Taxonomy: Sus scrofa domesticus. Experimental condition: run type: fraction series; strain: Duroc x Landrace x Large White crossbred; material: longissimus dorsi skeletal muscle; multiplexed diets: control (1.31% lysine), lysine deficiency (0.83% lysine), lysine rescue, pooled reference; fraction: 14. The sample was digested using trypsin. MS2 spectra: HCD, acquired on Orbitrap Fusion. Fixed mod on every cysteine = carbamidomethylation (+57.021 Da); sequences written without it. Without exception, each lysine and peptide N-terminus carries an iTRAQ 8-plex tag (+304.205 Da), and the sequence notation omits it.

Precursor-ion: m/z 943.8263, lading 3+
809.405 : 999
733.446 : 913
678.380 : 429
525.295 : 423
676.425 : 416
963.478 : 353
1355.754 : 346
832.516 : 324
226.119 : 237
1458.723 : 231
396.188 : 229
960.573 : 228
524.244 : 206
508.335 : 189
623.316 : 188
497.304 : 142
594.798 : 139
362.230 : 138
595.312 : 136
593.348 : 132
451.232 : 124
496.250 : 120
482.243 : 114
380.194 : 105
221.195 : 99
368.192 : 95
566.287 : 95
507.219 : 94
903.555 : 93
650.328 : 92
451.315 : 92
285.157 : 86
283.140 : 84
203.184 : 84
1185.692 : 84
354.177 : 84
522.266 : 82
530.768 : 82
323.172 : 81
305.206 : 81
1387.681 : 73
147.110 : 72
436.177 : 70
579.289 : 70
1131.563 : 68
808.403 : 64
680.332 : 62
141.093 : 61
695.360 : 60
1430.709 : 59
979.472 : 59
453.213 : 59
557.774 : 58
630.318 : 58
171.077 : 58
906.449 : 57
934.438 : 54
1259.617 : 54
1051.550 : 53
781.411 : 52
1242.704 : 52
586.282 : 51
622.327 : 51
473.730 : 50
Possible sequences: not identified
Precursor neutral mass: 2828.457 Da